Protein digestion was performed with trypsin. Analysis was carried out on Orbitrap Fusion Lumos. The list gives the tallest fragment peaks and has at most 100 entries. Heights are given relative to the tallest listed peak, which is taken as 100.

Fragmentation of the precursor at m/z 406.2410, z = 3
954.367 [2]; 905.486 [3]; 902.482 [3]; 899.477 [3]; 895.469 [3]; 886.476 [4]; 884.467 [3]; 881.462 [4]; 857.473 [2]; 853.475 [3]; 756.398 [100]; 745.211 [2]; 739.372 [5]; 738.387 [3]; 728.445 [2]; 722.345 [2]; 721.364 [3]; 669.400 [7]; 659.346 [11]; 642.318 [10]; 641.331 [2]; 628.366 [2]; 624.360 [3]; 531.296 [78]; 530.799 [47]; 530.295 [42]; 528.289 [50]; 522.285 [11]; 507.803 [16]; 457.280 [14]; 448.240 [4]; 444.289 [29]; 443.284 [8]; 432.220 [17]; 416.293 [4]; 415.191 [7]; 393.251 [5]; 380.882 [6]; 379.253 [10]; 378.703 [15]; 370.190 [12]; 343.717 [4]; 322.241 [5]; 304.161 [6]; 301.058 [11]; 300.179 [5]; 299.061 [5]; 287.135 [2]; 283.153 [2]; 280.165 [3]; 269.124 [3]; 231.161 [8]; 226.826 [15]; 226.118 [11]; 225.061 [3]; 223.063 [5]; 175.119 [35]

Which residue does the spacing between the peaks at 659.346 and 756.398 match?
The spacing comes out at 97.052. That corresponds to proline (P), residue mass 97.053.

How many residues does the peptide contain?
7 amino acid residues.

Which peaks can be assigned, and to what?
175.119 → y_1 +R
304.161 → y_2 +E
432.220 → y_3 +Q
659.346 → y_5 +QV
756.398 → y_6 +P
378.703 → y_6^2
231.161 → b_1^2 +(+304.21)-R
343.717 → b_3^2 +PQ
393.251 → b_4^2 +V
457.280 → b_5^2 +Q
287.135 → y_2-NH3
415.191 → y_3-NH3
641.331 → y_5-H2O
642.318 → y_5-NH3
738.387 → y_6-H2O
739.372 → y_6-NH3
370.190 → y_6-NH3^2
669.400 → b_3-NH3
226.118 → internal-PQ

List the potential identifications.
(+304.21)-RPQVQER
Est. probability: 0.99

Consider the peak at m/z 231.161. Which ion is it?
m/z 231.161 is b_1^2: the first residue (R), charge 2+.